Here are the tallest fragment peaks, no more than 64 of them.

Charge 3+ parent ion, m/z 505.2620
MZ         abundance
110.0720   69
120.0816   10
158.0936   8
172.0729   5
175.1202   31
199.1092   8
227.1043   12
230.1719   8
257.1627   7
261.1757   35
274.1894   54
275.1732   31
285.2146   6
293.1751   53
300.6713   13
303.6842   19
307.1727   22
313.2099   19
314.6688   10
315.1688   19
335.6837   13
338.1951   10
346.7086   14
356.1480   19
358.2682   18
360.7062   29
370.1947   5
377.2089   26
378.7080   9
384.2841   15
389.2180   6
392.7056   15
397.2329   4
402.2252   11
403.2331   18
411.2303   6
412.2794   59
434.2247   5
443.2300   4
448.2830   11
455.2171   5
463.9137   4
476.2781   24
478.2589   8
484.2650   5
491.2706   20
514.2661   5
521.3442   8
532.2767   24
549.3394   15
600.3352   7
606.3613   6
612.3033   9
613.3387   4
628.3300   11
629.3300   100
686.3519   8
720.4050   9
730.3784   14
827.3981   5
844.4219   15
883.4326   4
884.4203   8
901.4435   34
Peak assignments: 629.3300 (y5), 110.0720 (Imm-H), 412.2794 (b2-CH4SO), 274.1894 (y2), 901.4435 (y8), 175.1202 (y1), 377.2089 (b1), 476.2781 (b2), 532.2767 (y4), 307.1727 (b3^2), 315.1688 (y5^2), 356.1480 (internal-PEE), 403.2331 (y3), 549.3394 (b3-CH4SO), 392.7056 (b5^2), 844.4219 (y7), 730.3784 (y6), 335.6837 (b4^2), 227.1043 (internal-PE), 448.2830 (a2), 612.3033 (y5-NH3), 720.4050 (b5-CH4SO), 199.1092 (internal-TP), 230.1719 (tag ion), 884.4203 (y8-NH3), 158.0936 (y1-NH3), 257.1627 (y2-NH3), 606.3613 (b4-CH4SO), 434.2247 (b6-H2O^2), 455.2171 (internal-PEEV), 514.2661 (y4-H2O), 172.0729 (internal-GN), 827.3981 (y7-NH3), 613.3387 (b3), 443.2300 (b6^2), 883.4326 (y8-H2O)
Proposed sequence: (+229.16)-M(+15.99)VHGNTPEEVR [99%]
Formula: C60[13C]4H105N18[15N]O21S | Monoisotopic mass: 1512.7558 Da | Matched intensity: 64% | Protein match: NADPH-dependent FMN reductase (Dhaf_2588, B8FVA6) | Position in protein: 154-164 | Organism: Desulfitobacterium hafniense | Precursor neutral mass: 1512.764 Da | Order taken from the database: none

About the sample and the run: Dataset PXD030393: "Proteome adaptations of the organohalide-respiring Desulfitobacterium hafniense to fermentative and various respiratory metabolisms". Organism: Desulfitobacterium hafniense DCB-2. Proteolytic enzyme: trypsin. MS instrument: Orbitrap Fusion Lumos | fragmentation: HCD.